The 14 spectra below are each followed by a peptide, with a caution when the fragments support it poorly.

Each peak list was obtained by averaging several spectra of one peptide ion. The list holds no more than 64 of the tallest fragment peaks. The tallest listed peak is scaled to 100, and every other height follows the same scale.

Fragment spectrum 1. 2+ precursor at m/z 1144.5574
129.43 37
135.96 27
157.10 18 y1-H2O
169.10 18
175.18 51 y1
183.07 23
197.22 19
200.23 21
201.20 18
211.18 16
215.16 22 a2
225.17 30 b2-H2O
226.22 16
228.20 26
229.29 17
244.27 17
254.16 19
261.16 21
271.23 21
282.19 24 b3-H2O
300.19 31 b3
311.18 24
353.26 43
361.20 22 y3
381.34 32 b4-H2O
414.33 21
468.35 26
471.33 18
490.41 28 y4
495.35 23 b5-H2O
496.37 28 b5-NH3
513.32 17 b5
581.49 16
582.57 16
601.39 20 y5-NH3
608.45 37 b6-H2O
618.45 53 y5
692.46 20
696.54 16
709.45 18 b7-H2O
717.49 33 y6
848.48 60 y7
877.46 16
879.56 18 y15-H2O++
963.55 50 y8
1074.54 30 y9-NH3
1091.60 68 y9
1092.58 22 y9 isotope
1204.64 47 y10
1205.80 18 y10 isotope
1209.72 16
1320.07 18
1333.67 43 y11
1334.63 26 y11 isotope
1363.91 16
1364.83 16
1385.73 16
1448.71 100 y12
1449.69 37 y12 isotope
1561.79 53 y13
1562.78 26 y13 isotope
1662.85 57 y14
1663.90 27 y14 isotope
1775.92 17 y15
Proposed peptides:
#1 ELGVNLTLDEIQDMVQEADR | 99%
Modifications: none

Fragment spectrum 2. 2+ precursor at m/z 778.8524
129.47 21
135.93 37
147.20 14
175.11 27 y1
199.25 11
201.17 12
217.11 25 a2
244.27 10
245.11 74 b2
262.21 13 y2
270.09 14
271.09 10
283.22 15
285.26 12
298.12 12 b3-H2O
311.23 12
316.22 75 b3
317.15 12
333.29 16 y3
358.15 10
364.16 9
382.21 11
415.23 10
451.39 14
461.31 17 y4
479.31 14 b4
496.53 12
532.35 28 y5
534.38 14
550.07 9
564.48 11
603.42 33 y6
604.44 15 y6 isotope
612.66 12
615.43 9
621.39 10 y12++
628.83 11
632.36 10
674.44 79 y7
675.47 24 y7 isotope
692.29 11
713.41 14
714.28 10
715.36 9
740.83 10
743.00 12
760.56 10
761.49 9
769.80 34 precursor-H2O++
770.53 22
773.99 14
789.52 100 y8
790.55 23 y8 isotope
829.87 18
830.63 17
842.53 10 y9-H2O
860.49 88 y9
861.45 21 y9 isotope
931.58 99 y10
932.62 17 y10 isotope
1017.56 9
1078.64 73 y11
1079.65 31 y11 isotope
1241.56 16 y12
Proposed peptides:
#1 DEAYFAAN(+0.98)AAAQASR | 99%
Modifications: deamidation on N8

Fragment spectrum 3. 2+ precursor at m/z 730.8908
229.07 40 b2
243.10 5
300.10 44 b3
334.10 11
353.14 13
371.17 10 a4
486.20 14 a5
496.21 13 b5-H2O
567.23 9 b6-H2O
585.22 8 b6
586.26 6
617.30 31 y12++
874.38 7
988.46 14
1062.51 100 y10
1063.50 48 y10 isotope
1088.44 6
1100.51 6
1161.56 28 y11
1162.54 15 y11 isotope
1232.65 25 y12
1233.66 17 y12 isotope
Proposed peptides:
#1 EVAVDAFLPATTAR | 90%
Modifications: none

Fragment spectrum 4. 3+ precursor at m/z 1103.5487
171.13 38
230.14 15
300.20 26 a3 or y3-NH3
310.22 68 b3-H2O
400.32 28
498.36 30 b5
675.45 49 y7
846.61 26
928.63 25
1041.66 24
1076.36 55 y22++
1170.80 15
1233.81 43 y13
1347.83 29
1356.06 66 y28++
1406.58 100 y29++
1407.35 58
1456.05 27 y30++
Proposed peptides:
#1 EVVAVTGDGTNDAPALHEADIGLAM(+15.99)GIAGTEVAK | 60%
#2 other | 40%

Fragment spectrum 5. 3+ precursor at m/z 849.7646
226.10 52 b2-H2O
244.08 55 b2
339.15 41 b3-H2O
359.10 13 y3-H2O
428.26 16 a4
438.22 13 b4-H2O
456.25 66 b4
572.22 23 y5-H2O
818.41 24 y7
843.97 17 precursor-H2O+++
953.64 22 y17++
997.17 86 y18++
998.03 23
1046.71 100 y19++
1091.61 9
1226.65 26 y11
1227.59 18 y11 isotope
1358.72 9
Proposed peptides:
#1 DKLVVSTSC(+57.02)SLMHTAVDLVNETK | 90%
Modifications: carbamidomethylation on C9

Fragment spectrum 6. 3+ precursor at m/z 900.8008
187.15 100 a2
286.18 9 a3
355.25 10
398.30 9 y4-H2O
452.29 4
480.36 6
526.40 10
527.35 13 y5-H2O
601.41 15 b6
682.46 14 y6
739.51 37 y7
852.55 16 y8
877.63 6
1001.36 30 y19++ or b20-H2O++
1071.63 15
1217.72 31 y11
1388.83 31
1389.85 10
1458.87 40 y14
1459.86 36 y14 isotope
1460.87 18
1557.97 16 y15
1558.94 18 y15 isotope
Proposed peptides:
#1 DVVTGEVSDLQVAGLFFAIGHEPATK | 90%
Modifications: none

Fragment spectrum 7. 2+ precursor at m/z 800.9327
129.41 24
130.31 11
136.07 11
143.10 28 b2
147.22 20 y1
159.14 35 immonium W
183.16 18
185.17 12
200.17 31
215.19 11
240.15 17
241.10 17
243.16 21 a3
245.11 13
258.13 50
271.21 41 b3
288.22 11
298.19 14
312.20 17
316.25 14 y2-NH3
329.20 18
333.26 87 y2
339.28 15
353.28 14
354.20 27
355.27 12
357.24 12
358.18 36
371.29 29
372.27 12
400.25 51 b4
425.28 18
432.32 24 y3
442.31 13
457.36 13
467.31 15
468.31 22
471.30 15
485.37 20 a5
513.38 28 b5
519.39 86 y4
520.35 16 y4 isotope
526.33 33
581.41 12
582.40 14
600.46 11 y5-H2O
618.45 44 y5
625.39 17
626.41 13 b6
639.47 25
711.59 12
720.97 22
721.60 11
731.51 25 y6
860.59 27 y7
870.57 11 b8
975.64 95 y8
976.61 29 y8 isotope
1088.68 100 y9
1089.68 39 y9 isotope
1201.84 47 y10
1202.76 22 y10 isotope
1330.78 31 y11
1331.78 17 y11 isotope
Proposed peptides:
#1 AAQELLDEIVSVWK | 99%
Modifications: none

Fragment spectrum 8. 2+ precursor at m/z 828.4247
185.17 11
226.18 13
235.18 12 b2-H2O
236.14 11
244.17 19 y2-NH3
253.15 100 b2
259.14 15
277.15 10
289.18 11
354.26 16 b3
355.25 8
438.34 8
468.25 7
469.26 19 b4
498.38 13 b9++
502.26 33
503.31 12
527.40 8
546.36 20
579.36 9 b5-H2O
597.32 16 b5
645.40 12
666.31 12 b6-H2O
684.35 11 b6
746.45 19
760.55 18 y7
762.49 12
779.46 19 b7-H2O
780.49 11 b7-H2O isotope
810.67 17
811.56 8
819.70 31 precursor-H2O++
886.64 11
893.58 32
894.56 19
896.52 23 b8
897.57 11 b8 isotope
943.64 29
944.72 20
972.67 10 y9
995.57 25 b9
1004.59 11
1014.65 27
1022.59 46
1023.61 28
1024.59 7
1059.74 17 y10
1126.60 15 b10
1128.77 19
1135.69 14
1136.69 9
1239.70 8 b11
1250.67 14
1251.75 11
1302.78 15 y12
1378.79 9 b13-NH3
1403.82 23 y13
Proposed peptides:
#1 DHTDQSIVVMLVGNK | 99%
Modifications: none

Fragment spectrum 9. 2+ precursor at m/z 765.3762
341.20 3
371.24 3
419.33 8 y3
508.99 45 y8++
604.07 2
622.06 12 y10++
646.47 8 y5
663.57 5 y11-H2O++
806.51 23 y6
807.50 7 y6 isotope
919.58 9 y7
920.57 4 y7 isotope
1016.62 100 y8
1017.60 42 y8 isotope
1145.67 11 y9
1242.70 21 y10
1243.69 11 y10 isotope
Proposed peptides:
#1 ADTPEPLC(+57.02)QVMLR | 99%
Modifications: carbamidomethylation on C8

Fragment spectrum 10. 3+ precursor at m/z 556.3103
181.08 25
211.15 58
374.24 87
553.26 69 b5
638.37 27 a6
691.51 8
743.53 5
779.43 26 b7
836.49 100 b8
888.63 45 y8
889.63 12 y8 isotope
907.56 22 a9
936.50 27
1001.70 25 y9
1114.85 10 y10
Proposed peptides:
#1 DENGHIIGVVPLYLK | 90%
Modifications: none

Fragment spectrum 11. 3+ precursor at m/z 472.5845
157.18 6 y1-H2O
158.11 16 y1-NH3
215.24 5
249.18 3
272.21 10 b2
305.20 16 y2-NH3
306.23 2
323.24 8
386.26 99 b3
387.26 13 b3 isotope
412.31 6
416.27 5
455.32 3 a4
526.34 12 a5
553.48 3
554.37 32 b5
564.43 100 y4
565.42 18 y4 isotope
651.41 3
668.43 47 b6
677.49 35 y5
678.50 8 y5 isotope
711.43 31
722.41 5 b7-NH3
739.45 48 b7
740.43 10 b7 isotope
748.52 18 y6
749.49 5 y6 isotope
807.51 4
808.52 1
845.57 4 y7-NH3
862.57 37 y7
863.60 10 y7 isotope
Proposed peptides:
#1 DRNPANALLEFR | 99%
Modifications: none

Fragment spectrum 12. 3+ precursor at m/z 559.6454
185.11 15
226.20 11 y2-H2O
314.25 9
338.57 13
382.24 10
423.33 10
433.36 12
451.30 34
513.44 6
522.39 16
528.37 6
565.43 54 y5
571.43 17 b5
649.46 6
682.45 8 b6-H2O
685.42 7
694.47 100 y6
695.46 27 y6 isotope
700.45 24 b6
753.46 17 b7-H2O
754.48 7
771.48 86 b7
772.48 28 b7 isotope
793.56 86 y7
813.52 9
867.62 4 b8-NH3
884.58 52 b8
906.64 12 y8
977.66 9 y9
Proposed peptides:
#1 AKEEIEAIVEAIHPK | 90%
Modifications: none

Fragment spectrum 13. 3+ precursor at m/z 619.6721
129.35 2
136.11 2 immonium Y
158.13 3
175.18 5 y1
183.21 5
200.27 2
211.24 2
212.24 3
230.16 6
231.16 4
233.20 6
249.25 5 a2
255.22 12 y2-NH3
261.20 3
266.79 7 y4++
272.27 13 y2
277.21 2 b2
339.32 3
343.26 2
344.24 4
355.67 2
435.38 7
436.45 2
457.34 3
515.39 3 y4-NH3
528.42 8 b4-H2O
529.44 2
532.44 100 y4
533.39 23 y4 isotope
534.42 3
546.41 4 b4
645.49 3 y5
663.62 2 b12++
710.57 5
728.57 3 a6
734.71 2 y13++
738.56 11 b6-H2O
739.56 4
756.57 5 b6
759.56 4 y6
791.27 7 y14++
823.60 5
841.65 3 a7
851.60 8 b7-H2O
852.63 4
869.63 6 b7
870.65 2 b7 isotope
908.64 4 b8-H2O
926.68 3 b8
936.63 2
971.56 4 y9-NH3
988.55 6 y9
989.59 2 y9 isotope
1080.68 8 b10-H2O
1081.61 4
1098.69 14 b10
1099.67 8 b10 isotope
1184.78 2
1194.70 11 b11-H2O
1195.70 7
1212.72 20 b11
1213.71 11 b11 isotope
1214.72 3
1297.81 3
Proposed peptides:
#1 EFIRPILGGDNIPYPR | 99%
Modifications: none

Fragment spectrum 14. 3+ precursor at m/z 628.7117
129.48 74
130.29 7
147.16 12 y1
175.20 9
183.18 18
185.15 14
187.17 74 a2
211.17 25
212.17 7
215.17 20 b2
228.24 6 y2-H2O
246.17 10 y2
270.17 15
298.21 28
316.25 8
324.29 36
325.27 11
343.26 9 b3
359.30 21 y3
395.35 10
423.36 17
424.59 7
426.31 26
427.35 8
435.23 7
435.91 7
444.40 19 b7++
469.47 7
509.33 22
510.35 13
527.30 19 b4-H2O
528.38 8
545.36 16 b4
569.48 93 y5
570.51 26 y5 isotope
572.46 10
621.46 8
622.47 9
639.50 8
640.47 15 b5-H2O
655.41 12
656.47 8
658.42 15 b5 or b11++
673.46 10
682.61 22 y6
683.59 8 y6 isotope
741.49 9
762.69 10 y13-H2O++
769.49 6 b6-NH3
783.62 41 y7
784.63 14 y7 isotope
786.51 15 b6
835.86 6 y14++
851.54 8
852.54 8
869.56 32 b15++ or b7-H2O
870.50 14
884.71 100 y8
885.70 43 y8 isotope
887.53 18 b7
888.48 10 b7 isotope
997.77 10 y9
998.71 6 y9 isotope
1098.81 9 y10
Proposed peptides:
#1 DVKW(+15.99)LQTITTLPILVK | 99%
Modifications: oxidation on W4

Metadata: The biological source of the sample is Zea mays. The method of fragmentation was HCD. Fragment masses are of low resolution, good to about 0.5 m/z.